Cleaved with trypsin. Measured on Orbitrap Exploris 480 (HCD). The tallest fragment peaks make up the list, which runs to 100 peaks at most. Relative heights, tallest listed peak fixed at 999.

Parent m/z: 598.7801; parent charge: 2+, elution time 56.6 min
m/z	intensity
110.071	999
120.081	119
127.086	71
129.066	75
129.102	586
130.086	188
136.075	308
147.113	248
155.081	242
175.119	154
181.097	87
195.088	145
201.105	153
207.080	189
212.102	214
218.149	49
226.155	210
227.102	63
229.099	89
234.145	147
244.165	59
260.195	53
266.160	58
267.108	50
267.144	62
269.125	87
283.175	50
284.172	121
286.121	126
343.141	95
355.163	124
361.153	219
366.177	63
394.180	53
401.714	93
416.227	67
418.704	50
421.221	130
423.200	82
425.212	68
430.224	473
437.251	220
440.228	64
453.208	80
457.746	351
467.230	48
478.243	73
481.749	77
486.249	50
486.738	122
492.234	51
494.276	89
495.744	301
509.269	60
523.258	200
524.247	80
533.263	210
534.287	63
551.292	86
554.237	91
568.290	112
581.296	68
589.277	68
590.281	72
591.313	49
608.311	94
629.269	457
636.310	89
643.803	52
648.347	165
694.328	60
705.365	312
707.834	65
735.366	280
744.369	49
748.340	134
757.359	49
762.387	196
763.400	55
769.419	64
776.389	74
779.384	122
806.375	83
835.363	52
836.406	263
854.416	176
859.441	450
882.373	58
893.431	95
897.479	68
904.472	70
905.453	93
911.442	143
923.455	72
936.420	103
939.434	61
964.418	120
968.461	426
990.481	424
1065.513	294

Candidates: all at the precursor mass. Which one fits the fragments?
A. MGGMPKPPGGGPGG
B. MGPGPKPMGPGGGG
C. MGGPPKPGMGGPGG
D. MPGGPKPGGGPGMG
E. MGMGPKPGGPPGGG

D, that is, MPGGPKPGGGPGMG.

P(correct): 99%
Annotated peaks:
| m/z | ion |
|---|---|
| 629.269 | y8+ |
| 968.461 | y12+ |
| 990.481 | b12+ |
| 495.744 | b12++ |
| 1065.513 | y13+ |
| 836.406 | b10+ |
| 437.251 | int. PGGPK |
| 361.153 | y4+ |
| 212.102 | int. PGG |
| 533.263 | y13++ |
| 207.080 | y2+ |
| 854.416 | y10+ |
| 201.105 | a2+ |
| 911.442 | y11+ |
| 286.121 | b3+ |
| 779.384 | b9+ |
| 486.738 | b12-H2O++ |
| 568.290 | b6+ |
| 343.141 | b4+ |
| 229.099 | b2+ |
| 269.125 | int. PGGG |
| 423.200 | int. PGGGPG |
| 366.177 | int. PGGGP |
| 283.175 | int. GPK |
| 418.704 | b10++ |
| 757.359 | y9+ |
| 467.230 | b11++ |